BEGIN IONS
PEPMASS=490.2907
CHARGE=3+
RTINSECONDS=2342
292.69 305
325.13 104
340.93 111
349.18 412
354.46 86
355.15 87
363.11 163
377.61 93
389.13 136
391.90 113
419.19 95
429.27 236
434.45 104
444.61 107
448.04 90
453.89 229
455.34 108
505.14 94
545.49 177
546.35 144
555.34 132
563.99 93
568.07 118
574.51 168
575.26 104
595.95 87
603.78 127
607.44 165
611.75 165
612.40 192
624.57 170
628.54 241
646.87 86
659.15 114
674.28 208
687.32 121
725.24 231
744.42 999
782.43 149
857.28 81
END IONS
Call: unknown
Neutral mass: 1467.850 Da

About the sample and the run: The sample material stems from Mus musculus. The study maps proteins that bind the cardiac ryanodine receptor RyR2 in mouse ventricles and asks how phosphorylation at serine 2814 changes these interactions. Wild-type ventricular lysates were pulled down with anti-RyR2 antibody, IgG isotype control or beads only. Parallel anti-RyR2 pull-downs were done from wild-type, S2814A (non-phosphorylatable) and S2814D (phosphomimetic) knock-in mice. Sample details: material: heart ventricle lysate. enzyme=trypsin. Spectra were recorded on LTQ Orbitrap Discovery using CID fragmentation. Fragment tolerance: 0.5 m/z.